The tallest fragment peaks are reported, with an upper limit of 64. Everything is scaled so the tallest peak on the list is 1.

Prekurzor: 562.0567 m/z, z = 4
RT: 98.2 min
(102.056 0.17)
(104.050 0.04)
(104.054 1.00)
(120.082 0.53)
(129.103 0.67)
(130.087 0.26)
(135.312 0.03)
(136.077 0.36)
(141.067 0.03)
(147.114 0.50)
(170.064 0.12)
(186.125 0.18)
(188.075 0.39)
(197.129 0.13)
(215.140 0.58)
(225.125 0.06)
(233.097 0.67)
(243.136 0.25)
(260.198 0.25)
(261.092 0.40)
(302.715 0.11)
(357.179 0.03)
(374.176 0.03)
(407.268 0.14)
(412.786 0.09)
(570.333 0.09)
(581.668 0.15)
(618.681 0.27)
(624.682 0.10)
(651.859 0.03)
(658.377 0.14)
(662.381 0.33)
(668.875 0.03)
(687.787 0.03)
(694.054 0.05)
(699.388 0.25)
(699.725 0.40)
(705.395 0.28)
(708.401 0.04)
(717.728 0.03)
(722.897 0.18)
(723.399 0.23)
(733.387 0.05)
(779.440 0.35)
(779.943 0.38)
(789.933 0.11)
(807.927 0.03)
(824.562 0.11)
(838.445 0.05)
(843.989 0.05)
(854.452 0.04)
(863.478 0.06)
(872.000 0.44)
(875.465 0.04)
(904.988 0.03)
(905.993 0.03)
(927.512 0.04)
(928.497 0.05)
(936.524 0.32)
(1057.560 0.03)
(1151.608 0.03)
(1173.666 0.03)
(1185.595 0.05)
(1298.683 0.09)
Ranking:
  MELEGKLEALREYLYFLK (secure, 99%)
PTMs: none; Chemical formula: C105H165N23O29S; Calculated monoisotopic mass: 2244.1864 Da; Error: +5.0 ppm; Explained intensity: 76%; Backbone bonds with an ion: 11 of 17; Protein match: Keratin, type II cytoskeletal 78 (KRT78, Q8N1N4); Protein positions: 230-247; Precursor neutral mass: 2244.198 Da; Order not shown by the fragments: G5-K6, A9-L14
Peak identities: imm. M at 104.054, y1-18 at 129.103, a2 at 233.097, internal EL-28 at 215.140, imm. F at 120.082, y1 at 147.114, y14^2 at 872.000, b2 at 261.092, y12^2 M+1 at 779.943, imm. Y at 136.077, y12^2 at 779.440, y16^3 at 662.381, y15^2 at 936.524, y17^3 at 705.395, y1-17 at 130.087, internal EL at 243.136, y2 at 260.198, y11^2 M+1 at 723.399, internal GK at 186.125, y11^2 at 722.897, imm. E at 102.056, y14^3 at 581.668, y10^2 at 658.377, y3 at 407.268, y15^3 at 624.682, y4 at 570.333, internal EL-18 at 225.125, y14-17^2 at 863.478, b14^2 at 838.445, y15-18^2 at 927.512, b3 at 374.176

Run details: Material from Homo sapiens was analysed. Conditions of this sample: material: saliva; clinical group: healthy. Proteolysis was carried out with trypsin. Ion dissociation was performed by HCD.